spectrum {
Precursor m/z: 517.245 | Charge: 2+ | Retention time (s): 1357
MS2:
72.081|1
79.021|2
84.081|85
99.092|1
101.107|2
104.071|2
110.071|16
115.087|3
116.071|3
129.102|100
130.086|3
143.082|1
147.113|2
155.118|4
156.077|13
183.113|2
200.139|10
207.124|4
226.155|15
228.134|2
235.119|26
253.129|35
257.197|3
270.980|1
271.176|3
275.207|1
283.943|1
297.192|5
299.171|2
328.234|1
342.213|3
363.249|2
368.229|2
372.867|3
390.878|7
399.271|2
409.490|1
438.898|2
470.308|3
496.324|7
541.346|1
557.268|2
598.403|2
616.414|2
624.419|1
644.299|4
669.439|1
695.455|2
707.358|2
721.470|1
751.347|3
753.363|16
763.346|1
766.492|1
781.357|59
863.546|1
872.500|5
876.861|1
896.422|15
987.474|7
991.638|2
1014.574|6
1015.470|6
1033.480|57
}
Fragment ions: 156.077 [y1] | 253.129 [y2] | 557.268 [b5] | 644.299 [b6] | 781.357 [b7] | 235.119 [y2-18] | 763.346 [b7-18] | 753.363 [a7] | 1033.480 [precursor] | 110.071 [H immonium]
Proposed sequence: [Acetyl]-SAARESHPH - confident
Mods: acetylation on the N-terminus | Molecular formula: C42H64N16O15 | Theoretical neutral mass: 1032.4737 Da | Share of listed intensity explained: 39% | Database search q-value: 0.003

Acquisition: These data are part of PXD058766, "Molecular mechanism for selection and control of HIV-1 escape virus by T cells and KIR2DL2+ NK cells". Species listed for the study: Homo sapiens and Human immunodeficiency virus 1. Experimental condition: strain: CD4.221-C*12:02; material: B lymphoblastoid cells; treatment: HIV-1 NL4-3 PolV472A infection; genotype: virus Pol V472A mutant; time: 3 days post infection; extract: HLA class I peptides (W6/32 immunoprecipitation); fraction: odd fraction pool. Data were acquired on peptides that had not been treated with a protease. Spectra from Q Exactive HF.